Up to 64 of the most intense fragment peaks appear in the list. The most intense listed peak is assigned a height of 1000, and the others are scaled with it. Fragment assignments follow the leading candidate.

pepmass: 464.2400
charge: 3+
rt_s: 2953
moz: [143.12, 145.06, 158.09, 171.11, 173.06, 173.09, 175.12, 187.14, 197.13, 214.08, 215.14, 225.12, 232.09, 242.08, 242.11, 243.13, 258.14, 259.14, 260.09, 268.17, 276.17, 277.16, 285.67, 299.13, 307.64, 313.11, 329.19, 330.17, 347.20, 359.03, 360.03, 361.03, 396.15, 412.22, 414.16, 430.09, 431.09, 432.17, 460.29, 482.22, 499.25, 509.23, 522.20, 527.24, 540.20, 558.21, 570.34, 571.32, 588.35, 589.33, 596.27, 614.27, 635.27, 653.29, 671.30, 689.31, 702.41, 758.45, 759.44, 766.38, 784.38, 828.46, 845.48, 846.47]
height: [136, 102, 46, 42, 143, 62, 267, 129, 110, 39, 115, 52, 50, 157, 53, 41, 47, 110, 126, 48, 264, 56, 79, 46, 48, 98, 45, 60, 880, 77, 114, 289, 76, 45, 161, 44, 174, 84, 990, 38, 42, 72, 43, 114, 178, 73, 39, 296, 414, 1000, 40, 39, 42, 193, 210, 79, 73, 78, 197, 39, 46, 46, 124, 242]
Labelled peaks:
175.12	y1 +R
276.17	y2 +T
347.20	y3 +A
460.29	y4 +L
589.33	y5 +Q[+0.9840]
702.41	y6 +I
759.44	y7 +G
846.47	y8 +S
173.06	b2 +DG
260.09	b3 +S
432.17	b5 +AT
689.31	b8 +LSG
158.09	y1-NH3
259.14	y2-NH3
329.19	y3-H2O
330.17	y3-NH3
571.32	y5-H2O
828.46	y8-H2O
242.08	b3-H2O
313.11	b4-H2O
414.16	b5-H2O
527.24	b6-H2O
614.27	b7-H2O
671.30	b8-H2O
784.38	b9-H2O
145.06	a2
232.09	a3
143.12	internal GI-CO
171.11	internal GI
173.09	internal AT
187.14	internal TL-CO
197.13	internal TL-H2O
215.14	internal TL
243.13	internal IQ[+0.9840]
258.14	internal LSG
Candidates, best first: {"DGSATLSGIQ[+0.9840]LATR": "fairly high"}
Modified residues: deamidation on Q10; Monoisotopic mass: 1389.7100 Da; Precursor mass error: -8.5 ppm; Backbone bonds with an ion: 11 of 13; Precursor neutral mass: 1389.698 Da

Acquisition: The sample was obtained from Homo sapiens. enzyme=trypsin. The data were collected using HCD fragmentation.